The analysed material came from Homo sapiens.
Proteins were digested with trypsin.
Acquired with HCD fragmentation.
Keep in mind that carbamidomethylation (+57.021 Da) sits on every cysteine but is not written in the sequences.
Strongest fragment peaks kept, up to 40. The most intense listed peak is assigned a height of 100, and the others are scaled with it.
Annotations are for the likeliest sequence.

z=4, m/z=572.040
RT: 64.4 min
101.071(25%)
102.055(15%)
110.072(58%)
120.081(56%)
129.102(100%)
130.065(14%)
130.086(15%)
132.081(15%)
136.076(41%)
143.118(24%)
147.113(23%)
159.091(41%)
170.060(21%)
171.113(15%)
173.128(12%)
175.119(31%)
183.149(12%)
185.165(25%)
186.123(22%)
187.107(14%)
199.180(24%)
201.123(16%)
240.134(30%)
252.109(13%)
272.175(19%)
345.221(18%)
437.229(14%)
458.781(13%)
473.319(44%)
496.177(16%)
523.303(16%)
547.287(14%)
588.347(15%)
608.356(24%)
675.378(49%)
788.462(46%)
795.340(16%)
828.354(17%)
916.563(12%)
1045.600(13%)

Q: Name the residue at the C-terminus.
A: K = lysine.

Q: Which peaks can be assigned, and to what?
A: 147.113 [y1+] | 473.319 [y4+] | 588.347 [y5+] | 675.378 [y6+] | 788.462 [y7+] | 916.563 [y8+] | 458.781 [y8++] | 1045.600 [y9+] | 523.303 [y9++] | 608.356 [y11++] | 437.229 [b3+] | 795.340 [b6+] | 129.102 [y1-H2O+] | 130.086 [y1-NH3+] | 272.175 [a2+] | 143.118 [int(AV-CO)] | 171.113 [int(AV)] | 173.128 [int(LS-CO)] | 201.123 [int(LS)] | 252.109 [int(HN)] | 496.177 [int(HNED)] | 101.071 [Q immonium] | 102.055 [E immonium] | 110.072 [H immonium] | 159.091 [W immonium]

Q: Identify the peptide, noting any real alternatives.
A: WLHNEDQM(ox)AVEKLSDGIRK, probability 99%

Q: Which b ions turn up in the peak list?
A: b3 and b6.

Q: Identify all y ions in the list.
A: y1, y4, y5, y6, y7, y8, y9 and y11.

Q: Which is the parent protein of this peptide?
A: Transaldolase (TALDO1, P37837), residues 296 to 314.

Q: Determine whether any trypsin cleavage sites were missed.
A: 2: after K12 and R18.